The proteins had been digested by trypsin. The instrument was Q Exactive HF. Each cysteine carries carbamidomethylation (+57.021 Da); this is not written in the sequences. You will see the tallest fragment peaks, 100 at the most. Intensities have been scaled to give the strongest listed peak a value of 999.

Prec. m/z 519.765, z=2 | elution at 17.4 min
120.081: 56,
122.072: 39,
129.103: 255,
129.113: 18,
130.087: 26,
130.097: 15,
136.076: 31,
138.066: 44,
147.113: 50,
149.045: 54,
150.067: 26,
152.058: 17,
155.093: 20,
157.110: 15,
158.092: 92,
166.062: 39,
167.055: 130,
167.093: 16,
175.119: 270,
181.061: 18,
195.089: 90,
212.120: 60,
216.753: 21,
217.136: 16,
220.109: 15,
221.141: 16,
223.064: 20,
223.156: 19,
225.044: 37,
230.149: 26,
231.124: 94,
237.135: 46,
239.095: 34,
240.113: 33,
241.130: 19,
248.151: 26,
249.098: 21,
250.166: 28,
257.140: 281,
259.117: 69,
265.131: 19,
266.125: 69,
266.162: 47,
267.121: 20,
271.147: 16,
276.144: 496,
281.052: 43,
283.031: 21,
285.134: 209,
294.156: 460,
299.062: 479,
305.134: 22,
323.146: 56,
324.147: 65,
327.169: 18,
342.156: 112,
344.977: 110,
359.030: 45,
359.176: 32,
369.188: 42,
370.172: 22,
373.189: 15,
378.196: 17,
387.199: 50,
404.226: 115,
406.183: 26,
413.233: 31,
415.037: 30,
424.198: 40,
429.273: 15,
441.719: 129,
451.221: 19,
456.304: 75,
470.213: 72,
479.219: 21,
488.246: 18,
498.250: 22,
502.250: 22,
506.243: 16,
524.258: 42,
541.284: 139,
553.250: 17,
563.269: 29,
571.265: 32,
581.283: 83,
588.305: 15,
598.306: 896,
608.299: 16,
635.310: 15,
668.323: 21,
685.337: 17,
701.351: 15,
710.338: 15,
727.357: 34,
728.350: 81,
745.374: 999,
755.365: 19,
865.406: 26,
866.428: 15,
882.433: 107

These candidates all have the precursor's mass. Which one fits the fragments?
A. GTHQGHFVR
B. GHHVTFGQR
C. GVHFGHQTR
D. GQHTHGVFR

Pick C, GVHFGHQTR. Ion types: b and y; matched: 2 for A, 2 for B, 12 for C and 4 for D.

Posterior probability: 99%
What each peak is: 120.081 [imm F] | 129.103 [a2+] | 129.113 [imm R] | 157.110 [y1-H2O+] | 158.092 [y1-NH3+] | 167.093 [GH-CO internal] | 175.119 [y1+] | 195.089 [GH internal] | 237.135 [VH internal] | 257.140 [HF-CO internal] | 266.125 [HQ internal] | 266.162 [a3+] | 271.147 [y4++] | 276.144 [b3-H2O+] | 285.134 [HF internal] | 294.156 [b3+] | 323.146 [GHQ internal] | 342.156 [HFG internal] | 373.189 [y6++] | 387.199 [y3-NH3+] | 404.226 [y3+] | 424.198 [b8-NH3++] | 441.719 [y7++] | 470.213 [FGHQ internal] | 479.219 [HFGH internal] | 498.250 [b5+] | 524.258 [y4-NH3+] | 541.284 [y4+] | 581.283 [y5-NH3+] | 598.306 [y5+] | 635.310 [b6+] | 728.350 [y6-NH3+] | 745.374 [y6+] | 865.406 [y7-NH3+] | 882.433 [y7+]